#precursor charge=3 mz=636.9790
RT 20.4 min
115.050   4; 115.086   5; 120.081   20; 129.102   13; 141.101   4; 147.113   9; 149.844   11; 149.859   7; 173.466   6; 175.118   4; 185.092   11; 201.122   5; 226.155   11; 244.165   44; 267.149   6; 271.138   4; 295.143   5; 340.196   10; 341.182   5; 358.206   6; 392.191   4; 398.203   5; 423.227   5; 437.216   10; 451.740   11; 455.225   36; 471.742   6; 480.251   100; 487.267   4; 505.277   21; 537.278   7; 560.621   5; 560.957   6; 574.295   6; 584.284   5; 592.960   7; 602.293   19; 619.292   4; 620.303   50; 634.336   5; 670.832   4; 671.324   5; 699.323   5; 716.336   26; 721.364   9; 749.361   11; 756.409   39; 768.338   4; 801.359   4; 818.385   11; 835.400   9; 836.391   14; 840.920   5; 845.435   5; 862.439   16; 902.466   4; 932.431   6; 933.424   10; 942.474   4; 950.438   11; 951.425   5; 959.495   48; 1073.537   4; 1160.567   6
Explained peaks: {"147.113": "y1 +K", "244.165": "y2 +P", "358.206": "y3 +N", "505.277": "y4 +F", "620.303": "y5 +D", "862.439": "y6 +K(gg)", "959.495": "y7 +P", "480.251": "y7++", "1073.537": "y8 +N", "1160.567": "y9 +S", "455.225": "b3 +DPK(gg)", "602.293": "b4 +F", "749.361": "b5 +F", "836.391": "b6 +S", "950.438": "b7 +N", "129.102": "y1-H2O", "226.155": "y2-H2O", "340.196": "y3-H2O", "341.182": "y3-NH3", "487.267": "y4-H2O", "942.474": "y7-NH3", "471.742": "y7-NH3++", "437.216": "b3-H2O", "584.284": "b4-H2O", "818.385": "b6-H2O", "932.431": "b7-H2O", "185.092": "a2", "574.295": "a4", "721.364": "a5", "267.149": "internal FF-CO", "295.143": "internal FF", "537.278": "internal K(gg)FF", "634.336": "internal PK(gg)FF", "716.336": "internal PK(gg)DFN", "120.081": "Imm-F"}
Sequence: DPK(gg)FFSNPK(gg)DFNPK, 0.85
Calculated mass: 1907.9166 Da
Mass error: -0.8 ppm
Backbone bonds with an ion: 11 of 13
Order not shown by the fragments: D1-K3

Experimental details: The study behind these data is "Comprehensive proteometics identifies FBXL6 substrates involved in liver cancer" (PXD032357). Origin (species): Mus musculus. Conditions of this sample: material: liver tissue; health: hepatocellular carcinoma. Protein cleavage by trypsin. Instrument used: Orbitrap Fusion. Fragmentation used: HCD.